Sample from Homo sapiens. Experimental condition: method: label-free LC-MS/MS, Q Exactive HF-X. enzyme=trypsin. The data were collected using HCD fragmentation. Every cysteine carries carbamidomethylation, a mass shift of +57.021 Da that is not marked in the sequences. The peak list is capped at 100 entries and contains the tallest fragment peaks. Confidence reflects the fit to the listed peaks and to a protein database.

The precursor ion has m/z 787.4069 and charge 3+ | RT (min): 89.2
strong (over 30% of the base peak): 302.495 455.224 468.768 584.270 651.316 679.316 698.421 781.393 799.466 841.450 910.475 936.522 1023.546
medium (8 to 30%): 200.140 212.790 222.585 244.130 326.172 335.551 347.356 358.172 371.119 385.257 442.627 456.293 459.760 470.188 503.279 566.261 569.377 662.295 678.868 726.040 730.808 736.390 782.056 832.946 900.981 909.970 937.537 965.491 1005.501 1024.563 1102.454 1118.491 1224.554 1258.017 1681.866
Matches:
* GQLDQHPIDGYLSHTELAPLR, probability 0.99
Mods: none
Theoretical neutral mass: 2359.1921 Da
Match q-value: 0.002
From protein: SPARC (SPARC, P09486)
Location: 236-256
Taxon: Homo sapiens
Measured neutral mass: 2359.199 Da
Termini: one end was not made by the enzyme
Annotated peaks: 326.172 -> internal PID, 385.257 -> y3, 456.293 -> y4, 459.760 -> y8-H2O^2, 468.768 -> y8^2, 503.279 -> y9-H2O^2, 569.377 -> y5, 662.295 -> b6-NH3, 678.868 -> y12^2, 679.316 -> b6, 698.421 -> y6, 736.390 -> y13^2, 781.393 -> parent-H2O^3, 799.466 -> y7, 832.946 -> y15-NH3^2, 841.450 -> y15^2, 900.981 -> y16-H2O^2, 909.970 -> y16^2, 910.475 -> y16^2 M+1, 936.522 -> y8, 965.491 -> y17-NH3^2, 1023.546 -> y9, 1224.554 -> b11, 1681.866 -> y15